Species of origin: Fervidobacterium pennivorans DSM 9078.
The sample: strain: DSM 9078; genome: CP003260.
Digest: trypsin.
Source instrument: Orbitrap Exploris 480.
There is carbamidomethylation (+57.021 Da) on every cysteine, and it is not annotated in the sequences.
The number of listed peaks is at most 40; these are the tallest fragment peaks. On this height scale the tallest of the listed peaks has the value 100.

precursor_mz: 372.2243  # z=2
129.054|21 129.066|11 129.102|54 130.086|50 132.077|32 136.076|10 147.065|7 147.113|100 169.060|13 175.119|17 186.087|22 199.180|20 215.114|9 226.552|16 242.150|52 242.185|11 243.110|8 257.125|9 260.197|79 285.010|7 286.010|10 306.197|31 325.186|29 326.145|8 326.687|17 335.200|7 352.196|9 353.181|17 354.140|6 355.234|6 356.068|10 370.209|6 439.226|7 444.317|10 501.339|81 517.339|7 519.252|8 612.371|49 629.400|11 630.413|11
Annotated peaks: 147.113 = y1, 260.197 = y2, 444.317 = y4, 501.339 = y5, 629.400 = y6, 243.110 = b3, 129.102 = y1-18, 130.086 = y1-17, 242.185 = y2-18, 612.371 = y6-17, 335.200 = y7-17^2+, 354.140 = b5-17, 215.114 = a3, 129.066 = int(GA), 186.087 = int(GQ), 242.150 = int(GAI), 257.125 = int(QGA), 355.234 = int(GAII), 370.209 = int(QGAI)
Best hit: GGQGAIIK
P(correct): 99%
Other candidates: none found
Modifications: none
Formula: C32H58N10O10
Intensity explained: 65%
Bonds covered: 5 of 7
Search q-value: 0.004
From protein: Amidohydrolase, imidazolonepropionase (Ferpe_0662, H9UB97)
Location: 123-130
Measured neutral mass: 742.434 Da
Specificity: one end was not made by the enzyme
Residues whose order the peaks leave open: A5-I6